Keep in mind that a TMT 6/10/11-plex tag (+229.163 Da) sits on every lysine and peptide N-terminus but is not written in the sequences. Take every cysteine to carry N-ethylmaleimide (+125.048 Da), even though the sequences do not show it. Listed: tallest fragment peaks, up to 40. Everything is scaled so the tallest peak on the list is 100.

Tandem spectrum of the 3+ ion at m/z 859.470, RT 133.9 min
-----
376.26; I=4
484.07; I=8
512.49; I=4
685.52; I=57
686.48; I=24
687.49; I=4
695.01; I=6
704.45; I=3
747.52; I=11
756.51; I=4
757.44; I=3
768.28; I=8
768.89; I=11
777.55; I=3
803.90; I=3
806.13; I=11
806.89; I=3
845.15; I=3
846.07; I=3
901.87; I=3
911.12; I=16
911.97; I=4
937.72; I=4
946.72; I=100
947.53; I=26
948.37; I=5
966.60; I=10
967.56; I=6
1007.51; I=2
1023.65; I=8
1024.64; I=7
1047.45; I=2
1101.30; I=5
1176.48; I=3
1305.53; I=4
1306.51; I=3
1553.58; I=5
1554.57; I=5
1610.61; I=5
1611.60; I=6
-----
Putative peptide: DM[+15.9949]LCITEETFGPLAPVIK
Posterior probability: 99%
Mods: oxidation on M2 | Elemental formula: C111[13C]8H192N22[15N]2O34S2 | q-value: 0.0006 | From protein: Succinate-semialdehyde dehydrogenase, mitochondrial (Aldh5a1, Q8BWF0) | Residues: 419-436 | Species: Mus musculus | Precursor neutral mass: 2575.388 Da | Residues whose order the peaks leave open: D1-T6, T9-F10, P12-L13, P15-I17
Ions assigned: 376.26 y1 | 484.07 y7 2+ | 512.49 y8 2+ | 685.52 y4 | 686.48 y4 M+1 | 695.01 b9-H2O 2+ | 756.51 y5 | 768.28 b10-H2O 2+ | 777.55 b10 2+ | 806.13 b11 2+ | 901.87 b13-H2O 2+ | 911.12 b13 2+ | 946.72 b14 2+ | 966.60 y7 | 967.56 y7 M+1 | 1023.65 y8 | 1047.45 b6 | 1101.30 b17 2+ | 1176.48 b7 | 1305.53 b8 | 1306.51 b8 M+1 | 1553.58 b10 | 1554.57 b10 M+1 | 1610.61 b11 | 1611.60 b11 M+1

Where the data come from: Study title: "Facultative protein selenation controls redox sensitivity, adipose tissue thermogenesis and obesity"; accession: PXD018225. This one is from Mus musculus. Proteins were digested with trypsin. These are CID spectra acquired on LTQ Orbitrap Velos. Expect fragment mass errors of up to 0.5 m/z.